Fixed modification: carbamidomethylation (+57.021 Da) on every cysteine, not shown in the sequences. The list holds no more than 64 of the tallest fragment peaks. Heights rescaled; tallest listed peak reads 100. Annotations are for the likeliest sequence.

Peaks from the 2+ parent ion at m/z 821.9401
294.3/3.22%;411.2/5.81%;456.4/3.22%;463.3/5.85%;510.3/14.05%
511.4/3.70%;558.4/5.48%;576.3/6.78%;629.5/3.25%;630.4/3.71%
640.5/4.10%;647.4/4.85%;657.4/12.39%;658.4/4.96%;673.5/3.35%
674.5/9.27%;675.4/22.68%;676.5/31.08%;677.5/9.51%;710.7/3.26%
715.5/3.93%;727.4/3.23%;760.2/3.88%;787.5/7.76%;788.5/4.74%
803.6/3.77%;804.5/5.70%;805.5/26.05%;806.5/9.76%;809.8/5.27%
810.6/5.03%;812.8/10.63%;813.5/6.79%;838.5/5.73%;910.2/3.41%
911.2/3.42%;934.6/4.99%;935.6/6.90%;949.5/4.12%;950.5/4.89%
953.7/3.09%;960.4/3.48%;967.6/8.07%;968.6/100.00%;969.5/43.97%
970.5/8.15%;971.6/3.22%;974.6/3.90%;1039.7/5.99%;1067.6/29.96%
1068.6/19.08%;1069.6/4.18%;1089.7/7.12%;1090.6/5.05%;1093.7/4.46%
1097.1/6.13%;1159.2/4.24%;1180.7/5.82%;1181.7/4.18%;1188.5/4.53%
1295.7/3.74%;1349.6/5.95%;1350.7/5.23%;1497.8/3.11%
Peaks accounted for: 294.3 = y2, 463.3 = b4, 558.4 = b5-H2O, 576.3 = b5, 647.4 = a6, 657.4 = b6-H2O, 675.4 = b6, 676.5 = y6, 677.5 = y6 13C, 787.5 = y7-H2O, 805.5 = y7, 806.5 = y7 13C, 812.8 = parent-H2O++, 838.5 = b7, 949.5 = b8-H2O, 967.6 = b8, 968.6 = y8, 969.5 = y8 13C, 1067.6 = y9, 1068.6 = y9 13C, 1180.7 = y10, 1181.7 = y10 13C, 1295.7 = y11, 1349.6 = b12, 1350.7 = b12 13C
First choice: FSLDLVYEPTAIFK [very high]
Modifications: none
Elemental formula: C80H119N15O22
Calculated mass: 1641.8654 Da
Explained intensity: 67%
Backbone bonds with an ion: 7 of 13
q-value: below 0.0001

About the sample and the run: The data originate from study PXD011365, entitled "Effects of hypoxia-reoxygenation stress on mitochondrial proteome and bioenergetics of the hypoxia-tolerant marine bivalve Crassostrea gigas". The origin of the sample is Magallana gigas. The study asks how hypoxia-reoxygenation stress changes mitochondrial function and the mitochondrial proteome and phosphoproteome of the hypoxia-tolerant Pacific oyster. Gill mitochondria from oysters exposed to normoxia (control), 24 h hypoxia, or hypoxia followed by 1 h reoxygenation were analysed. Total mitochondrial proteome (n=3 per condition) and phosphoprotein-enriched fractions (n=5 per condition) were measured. Experimental condition: material: gill mitochondria; extract: phosphoprotein-enriched mitochondrial proteins. Digestion enzyme: trypsin. Tandem mass spectra were obtained by CID. Fragment tolerance: 0.5 m/z.